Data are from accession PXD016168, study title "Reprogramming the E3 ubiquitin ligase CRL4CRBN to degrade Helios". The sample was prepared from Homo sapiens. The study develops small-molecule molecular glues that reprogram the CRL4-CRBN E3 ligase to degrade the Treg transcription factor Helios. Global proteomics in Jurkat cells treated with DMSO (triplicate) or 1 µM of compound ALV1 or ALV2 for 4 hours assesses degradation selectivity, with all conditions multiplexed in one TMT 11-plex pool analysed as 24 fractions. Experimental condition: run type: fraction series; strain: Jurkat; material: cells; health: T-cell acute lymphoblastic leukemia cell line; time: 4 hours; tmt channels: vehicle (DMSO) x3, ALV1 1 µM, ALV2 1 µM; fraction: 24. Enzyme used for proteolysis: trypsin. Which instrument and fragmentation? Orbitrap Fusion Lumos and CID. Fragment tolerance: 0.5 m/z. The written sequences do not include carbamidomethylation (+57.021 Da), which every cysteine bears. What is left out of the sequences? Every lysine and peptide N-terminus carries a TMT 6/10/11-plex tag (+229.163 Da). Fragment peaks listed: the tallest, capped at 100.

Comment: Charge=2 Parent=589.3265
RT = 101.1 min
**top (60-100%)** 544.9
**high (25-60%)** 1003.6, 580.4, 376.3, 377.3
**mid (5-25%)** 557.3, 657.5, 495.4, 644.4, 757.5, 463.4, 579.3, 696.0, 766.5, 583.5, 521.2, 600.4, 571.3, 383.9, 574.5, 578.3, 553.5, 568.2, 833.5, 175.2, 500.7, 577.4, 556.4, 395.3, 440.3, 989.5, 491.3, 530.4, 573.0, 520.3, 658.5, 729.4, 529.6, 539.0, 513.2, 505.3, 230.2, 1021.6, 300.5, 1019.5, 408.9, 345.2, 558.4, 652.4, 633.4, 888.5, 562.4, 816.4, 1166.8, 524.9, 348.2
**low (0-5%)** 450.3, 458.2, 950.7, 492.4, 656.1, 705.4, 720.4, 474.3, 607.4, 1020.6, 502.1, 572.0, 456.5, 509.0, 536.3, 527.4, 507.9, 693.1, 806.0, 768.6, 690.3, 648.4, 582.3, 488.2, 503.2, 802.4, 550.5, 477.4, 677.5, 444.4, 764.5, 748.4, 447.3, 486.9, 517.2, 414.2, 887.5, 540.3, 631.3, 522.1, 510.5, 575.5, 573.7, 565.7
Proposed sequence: DLSVLMDR
Reliability: almost certain, 99%
Also possible: none found
Formula: C47[13C]4H89N12[15N]O16S; Bond coverage: 7 of 7; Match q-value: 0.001; Measured neutral mass: 1176.638 Da
Interpreted peaks: y1 = 175.2, b1 = 345.2, b2-H2O = 440.3, b2 = 458.2, b3-H2O = 527.4, prec-H2O²⁺ = 580.4, y5 = 633.4, b4 = 644.4, y6 = 720.4, b5 = 757.5, y7 = 833.5, b6 = 888.5, b7 = 1003.6